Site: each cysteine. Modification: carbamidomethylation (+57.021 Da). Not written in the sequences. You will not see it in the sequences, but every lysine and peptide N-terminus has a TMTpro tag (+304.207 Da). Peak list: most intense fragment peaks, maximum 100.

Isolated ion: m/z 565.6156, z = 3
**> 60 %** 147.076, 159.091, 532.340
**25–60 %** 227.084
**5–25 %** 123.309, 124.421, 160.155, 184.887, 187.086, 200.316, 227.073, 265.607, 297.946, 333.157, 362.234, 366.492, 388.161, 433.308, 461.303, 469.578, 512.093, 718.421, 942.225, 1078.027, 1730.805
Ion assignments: y1 +Q at 147.076 | b1 +G at 362.234 | b2 +V at 461.303 | b3 +A at 532.340 | b4 +W at 718.421 | a2 at 433.308 | imm(W) at 159.091
Candidate sequences:
1. GVAWNMDGGWVAQ, probable
Calculated monoisotopic mass: 1693.8207 Da
Error: +2.5 ppm
Intensity explained: 63%
Backbone bonds with an ion: 5 of 12
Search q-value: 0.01
Precursor neutral mass: 1693.825 Da

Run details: The proteins had been digested by trypsin. The data come from Orbitrap Exploris 480. The software merged each recognised isotope cluster into one peak at charge 1.